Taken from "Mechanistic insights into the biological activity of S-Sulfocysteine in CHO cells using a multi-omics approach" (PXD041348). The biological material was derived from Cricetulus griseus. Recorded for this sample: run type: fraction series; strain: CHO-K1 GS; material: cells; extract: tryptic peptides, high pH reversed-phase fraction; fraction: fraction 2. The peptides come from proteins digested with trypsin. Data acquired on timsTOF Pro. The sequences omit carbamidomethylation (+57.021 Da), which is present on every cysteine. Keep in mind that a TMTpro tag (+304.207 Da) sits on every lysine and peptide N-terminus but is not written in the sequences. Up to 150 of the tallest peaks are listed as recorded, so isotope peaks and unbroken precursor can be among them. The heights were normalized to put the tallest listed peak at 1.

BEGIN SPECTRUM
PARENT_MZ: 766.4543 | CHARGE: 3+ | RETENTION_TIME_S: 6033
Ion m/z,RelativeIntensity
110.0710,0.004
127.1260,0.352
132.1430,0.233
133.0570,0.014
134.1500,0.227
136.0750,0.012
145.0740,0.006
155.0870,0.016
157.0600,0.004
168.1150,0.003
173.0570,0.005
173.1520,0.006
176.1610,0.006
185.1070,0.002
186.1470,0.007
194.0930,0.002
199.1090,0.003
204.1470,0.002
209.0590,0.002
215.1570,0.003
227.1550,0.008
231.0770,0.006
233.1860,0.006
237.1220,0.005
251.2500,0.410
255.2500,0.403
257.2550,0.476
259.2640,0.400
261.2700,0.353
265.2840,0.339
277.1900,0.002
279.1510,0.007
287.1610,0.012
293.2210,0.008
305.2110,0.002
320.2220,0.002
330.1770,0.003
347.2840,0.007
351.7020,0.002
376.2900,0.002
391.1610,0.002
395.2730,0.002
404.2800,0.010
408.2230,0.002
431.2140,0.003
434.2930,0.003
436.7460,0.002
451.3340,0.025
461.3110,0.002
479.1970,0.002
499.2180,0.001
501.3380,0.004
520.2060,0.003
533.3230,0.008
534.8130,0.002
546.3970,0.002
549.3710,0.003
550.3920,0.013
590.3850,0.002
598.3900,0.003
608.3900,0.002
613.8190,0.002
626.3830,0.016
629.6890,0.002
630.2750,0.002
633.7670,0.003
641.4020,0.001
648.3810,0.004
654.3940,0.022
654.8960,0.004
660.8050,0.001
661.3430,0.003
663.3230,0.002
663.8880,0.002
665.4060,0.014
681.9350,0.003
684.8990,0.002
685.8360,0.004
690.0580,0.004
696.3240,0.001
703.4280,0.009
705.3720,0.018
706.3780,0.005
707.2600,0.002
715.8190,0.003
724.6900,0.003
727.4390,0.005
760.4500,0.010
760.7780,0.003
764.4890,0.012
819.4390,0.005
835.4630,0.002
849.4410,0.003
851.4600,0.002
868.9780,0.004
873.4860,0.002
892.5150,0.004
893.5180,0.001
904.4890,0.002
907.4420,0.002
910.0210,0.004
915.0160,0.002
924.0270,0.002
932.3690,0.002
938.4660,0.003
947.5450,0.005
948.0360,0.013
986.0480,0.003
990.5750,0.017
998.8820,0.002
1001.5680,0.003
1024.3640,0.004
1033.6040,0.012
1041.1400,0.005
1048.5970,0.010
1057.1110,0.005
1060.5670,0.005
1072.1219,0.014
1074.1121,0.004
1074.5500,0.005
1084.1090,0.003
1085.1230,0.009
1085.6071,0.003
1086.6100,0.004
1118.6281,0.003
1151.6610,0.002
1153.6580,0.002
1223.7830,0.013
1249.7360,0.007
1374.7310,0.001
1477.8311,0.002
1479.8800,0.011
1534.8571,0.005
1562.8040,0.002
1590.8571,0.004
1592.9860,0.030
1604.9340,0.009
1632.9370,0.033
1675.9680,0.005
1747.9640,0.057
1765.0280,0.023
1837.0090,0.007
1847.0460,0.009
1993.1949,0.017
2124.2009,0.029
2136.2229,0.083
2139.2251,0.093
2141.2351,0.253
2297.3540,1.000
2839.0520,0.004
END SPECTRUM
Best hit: VEGDLKGPEVDVK - strong, 90%
Mods: only the fixed ones
Molecular formula: C84[13C]21H176N18[15N]6O31
Monoisotopic mass: 2296.3460 Da
Precursor mass error: -2.1 ppm
Explained intensity: 39%
Bonds covered: 9 of 12
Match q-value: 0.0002
Protein match: Neuroblast differentiation-associated protein AHNAK isoform X20 (Ahnak, A0A9J7GVT0)
Species: Cricetulus griseus
Measured neutral mass: 2296.341 Da
Labelled peaks:
reporter: 127.1260
reporter: 132.1430
reporter: 134.1500
whole tag: 305.2110
a1: 376.2900
b1: 404.2800
y1-NH3: 434.2930
b2: 533.3230
y2: 550.3920
y3-NH3: 648.3810
b7²⁺: 654.3940
b7²⁺ iso1: 654.8960
y3: 665.4060
b4: 705.3720
b4 iso1: 706.3780
precursor-H2O³⁺: 760.4500
precursor-H2O³⁺ iso1: 760.7780
y4: 764.4890
b12-H2O²⁺: 915.0160
b12²⁺: 924.0270
y12²⁺: 947.5450
y6: 990.5750
y8: 1479.8800
y9: 1592.9860
a10: 1604.9340
b10: 1632.9370
b11: 1747.9640
y11: 1765.0280
b12: 1847.0460
precursor: 2297.3540